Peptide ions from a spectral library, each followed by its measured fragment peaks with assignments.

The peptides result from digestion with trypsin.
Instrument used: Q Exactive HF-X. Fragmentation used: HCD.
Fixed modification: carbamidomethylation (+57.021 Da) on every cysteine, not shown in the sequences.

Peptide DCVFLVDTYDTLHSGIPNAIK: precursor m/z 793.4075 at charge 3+
120.083 14 Imm-F
129.104 4 y1-H2O
133.045 15 Imm-C(cam)
133.063 20
147.115 8 y1
171.079 4
175.122 8
199.074 14
233.169 7
247.148 7
248.074 10 a2
259.042 6
260.200 5 y2
261.163 10
262.089 39
272.074 5
276.069 61 b2
277.122 15
283.144 7 int(PNA)
284.128 48
290.085 87
300.935 4
360.234 6 int(VFL)
361.188 12
375.138 34 b3
390.208 9
409.160 7
437.155 44
448.221 33
522.208 12 b4
538.205 6
542.337 36 y5
548.187 7
549.173 4
561.306 19
566.200 38
635.296 5 b5
651.290 7
679.286 10
686.919 11
708.377 38
712.444 5 y7
750.322 7
765.414 9 y14(2+)
784.866 11
799.481 12 y8
822.926 20 y15(2+)
837.421 50
872.461 24 y16(2+)
879.367 4
908.459 100
929.005 17 y17(2+)
936.537 16 y9
1002.538 20 y18(2+)
1021.544 65
1049.627 4 y10
1052.075 6 y19(2+)
1103.512 4
1132.579 5
1150.590 45
1202.584 5
1265.698 6 y12
1297.659 64
1462.741 6
Chance of being right: 99%

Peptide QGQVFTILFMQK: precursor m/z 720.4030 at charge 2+
101.073 29 a1
104.055 12 Imm-M
120.083 22 Imm-F
127.089 14
129.068 7
129.104 13 y1-H2O
130.088 9 y1-NH3
147.115 17 y1
168.079 15 b2-H2O
175.121 56
186.090 21 b2
187.090 8
199.183 8
203.124 38
231.122 15
251.125 11 int(FM-CO)
257.164 10 y2-H2O
258.149 10 y2-NH3
260.111 7 int(MQ)
271.180 14
275.175 16 y2
279.120 19 int(FM)
286.159 34
296.139 14 b3-H2O
297.123 100 b3-NH3
314.150 45 b3
320.128 26
351.171 8
368.198 27
385.229 9
395.212 11 b4-H2O
396.193 27 b4-NH3
401.293 95
405.218 9
406.218 29 y3
413.218 7 b4
433.214 20
546.302 8
553.288 35 y4
626.301 10
666.373 32 y5
685.377 10
686.389 10
703.386 26
704.411 9
711.395 39 p-H2O(2+)
756.419 8 b7-H2O
779.460 17 y6
817.500 7
869.496 9 b8-H2O
880.509 39 y7
901.487 8
906.441 8
907.456 10
980.558 11
1016.575 10 b9-H2O
1027.579 51 y8
1048.549 7
1053.523 14
1054.525 23
1126.646 19 y9
1152.585 10
1153.593 21
1210.656 16
Chance of being right: 99%

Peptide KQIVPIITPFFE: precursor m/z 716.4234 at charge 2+
111.046 6
113.062 5
117.093 2
120.083 30 Imm-F
129.104 2
131.072 7
133.088 100
137.062 4
148.063 7 y1
151.099 2
155.072 6
175.099 6
177.115 35
183.152 7
195.125 5
199.097 5
211.147 5
217.137 13
221.142 7
239.153 8 b2-H2O
243.126 7
245.132 22
265.168 3
283.179 9
287.153 5
295.132 30 y2
300.923 5
324.233 4 int(PII)
327.206 9
331.179 5
341.223 4 int(QIV)
346.181 3 int(TPF)
370.251 3 b3
371.232 6
375.207 4
392.203 8 int(PFF)
407.271 2
415.258 5
419.231 4
425.283 6 int(PIIT)
438.296 6 b8-H2O(2+)
441.327 3 a4
442.205 2 y3
447.299 2 b8(2+)
452.297 2 b4-NH3
459.285 4
469.319 19 b4
493.253 3 int(TPFF)
503.313 3
539.258 27 y4
547.342 3
640.306 9 y5
651.372 2
660.374 3
679.458 8 b6
792.546 11 b7
845.485 4
875.585 5 b8-H2O
893.594 19 b8
958.579 2
963.534 4 y8
1059.622 3
1137.719 10 b10
1222.689 3
Chance of being right: 99%

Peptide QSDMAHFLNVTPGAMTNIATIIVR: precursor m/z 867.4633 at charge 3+
120.083 11 Imm-F
133.088 12
136.078 8
155.084 18 int(PG)
175.122 27 y1
211.146 8
226.122 49 int(PGA)
228.137 8 int(LN)
256.169 18
281.164 8
300.946 24
325.191 8
329.169 8
357.164 14 int(PGAM)
387.279 19 y3
440.200 13
458.212 9 int(PGAMT)
500.363 9 y4
513.736 22 b9-H2O(2+)
522.738 26 b9(2+)
555.236 8
558.277 10
563.268 10 b10-H2O(2+)
563.759 13 b10-NH3(2+)
572.266 16 b10(2+)
601.410 25 y5
605.285 9
613.791 14 b11-H2O(2+)
614.289 20 b11-NH3(2+)
622.798 9 b11(2+)
623.319 15
653.243 10 b6-NH3
669.889 13 y13-H2O(2+)
670.387 19 y13-NH3(2+)
672.450 82 y6
678.897 100 y13(2+)
729.419 11 y14(2+)
735.356 9 b14(2+)
785.536 29 y7
786.525 14
800.308 12 b7-NH3
817.340 10 b7
835.444 7
899.583 46 y8
913.399 9 b8-NH3
930.424 14 b8
1000.633 53 y9
1002.626 8
1019.572 19
1020.567 22
1027.444 19 b9-NH3
1044.467 19 b9
1126.516 17 b10-NH3
1131.678 26 y10
1143.538 19 b10
1202.688 12
1209.551 19
1226.580 22 b11-H2O
1227.571 28 b11-NH3
1244.595 31 b11
1259.731 19 y12
1356.783 87 y13
1364.781 8
1365.804 14
Chance of being right: 99%

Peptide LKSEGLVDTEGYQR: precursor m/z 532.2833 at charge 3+
102.057 14 Imm-E
110.073 9
120.083 11
129.104 58
130.089 6
136.077 16 Imm-Y
143.120 8
145.100 5
147.115 14
159.079 10
171.116 6
171.151 14
173.095 8
175.122 25 y1
189.090 9
193.099 6
199.075 7
199.147 8
201.126 21
203.106 6
215.106 7
217.085 14
231.101 7
242.190 11 b2
254.153 7
260.199 6
274.104 8
275.212 7
286.155 7 y2-NH3
303.182 13 y2
313.192 10
359.198 9
369.194 6
387.194 13 int(SEGL)
388.093 8
446.249 6
454.259 12
459.301 11
466.248 12 y3
496.166 6
497.237 8
514.174 30
515.299 13
523.270 100 y4
543.286 7
567.345 15
610.364 6 b6-H2O
628.375 31 b6
652.314 34 y5
680.432 10
705.384 8
720.415 14
727.452 9 b7
751.471 6
753.362 26 y6
763.366 7
792.421 16
835.416 8
842.470 11 b8
850.379 14 y7-H2O
865.513 18
868.391 34 y7
891.493 9
949.444 6 y8-H2O
Chance of being right: 99%

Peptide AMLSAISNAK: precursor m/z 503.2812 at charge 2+
102.057 6
103.056 2
104.055 2 Imm-M
120.083 100
127.089 24
129.104 5 y1-H2O
130.088 3 y1-NH3
143.120 2
147.115 7 y1
173.131 2
175.092 24 a2
183.115 3
185.167 2
186.094 10
187.074 3
187.147 7
201.126 5 y2-NH3
203.088 21 b2
204.108 1
215.142 2
217.140 3
231.117 2
240.138 3
243.137 2
244.096 5
249.127 80
254.153 2 int(LSA-H2O)
258.148 9 y5-NH3(2+)
272.164 2 int(LSA)
276.159 11
277.122 55
286.144 2
300.160 2
300.939 2
315.172 2 y3-NH3
316.174 2 b3
329.187 4
332.199 3 y3
343.167 3
357.180 4
389.245 2
402.200 2 y4-NH3
419.231 9 y4
428.256 7
446.267 13
456.251 3
458.229 2
486.222 2
532.317 7 y5
539.285 2
557.301 4
567.284 2
575.312 4
585.295 3
603.356 10 y6
632.333 43
690.388 25 y7
713.392 2
731.403 77
785.463 2 y8-H2O
792.389 3
803.473 18 y8
842.437 7
860.447 17
Chance of being right: 99%